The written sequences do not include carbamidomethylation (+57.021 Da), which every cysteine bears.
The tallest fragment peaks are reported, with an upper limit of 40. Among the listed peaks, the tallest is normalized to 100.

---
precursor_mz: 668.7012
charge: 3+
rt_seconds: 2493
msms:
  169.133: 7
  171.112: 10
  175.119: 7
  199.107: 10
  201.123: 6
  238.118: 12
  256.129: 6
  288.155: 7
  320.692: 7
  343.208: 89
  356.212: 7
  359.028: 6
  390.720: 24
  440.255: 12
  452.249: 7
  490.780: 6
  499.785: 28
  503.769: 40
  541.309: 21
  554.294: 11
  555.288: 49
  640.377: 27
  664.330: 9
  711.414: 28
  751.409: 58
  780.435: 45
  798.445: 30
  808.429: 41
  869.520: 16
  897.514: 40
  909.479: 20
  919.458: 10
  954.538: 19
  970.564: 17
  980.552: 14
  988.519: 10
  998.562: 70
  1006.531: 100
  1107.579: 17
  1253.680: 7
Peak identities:
175.119: y1
343.208: y3
555.288: y5
751.409: y7
808.429: y8
909.479: y9
1006.531: y10
503.769: y10(2+)
1107.579: y11
554.294: y11(2+)
541.309: b5
640.377: b6
320.692: b6(2+)
711.414: b7
356.212: b7(2+)
798.445: b8
897.514: b9
998.562: b10
499.785: b10(2+)
1253.680: b13
988.519: y10-H2O
780.435: b8-H2O
390.720: b8-H2O(2+)
440.255: b9-H2O(2+)
980.552: b10-H2O
490.780: b10-H2O(2+)
869.520: a9
970.564: a10
171.112: internal-AV
199.107: internal-TP
201.123: internal-VT
238.118: internal-PTG-H2O
256.129: internal-PTG
288.155: internal-SVT
452.249: internal-PTGPV
Best hit: RALEAVASVTPTGPVPDPAR (almost certain, 99%)
Mods: none | Calculated mass: 2003.0800 Da | Matched intensity: 95% | Cleavages seen: 12 of 19 | Species: Homo sapiens | Observed mass: 2003.082 Da | Order taken from the database: R1-A5, P14-V15, P16-D17, P18-A19

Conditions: The sample was sourced from Homo sapiens. Fragmentation method: HCD.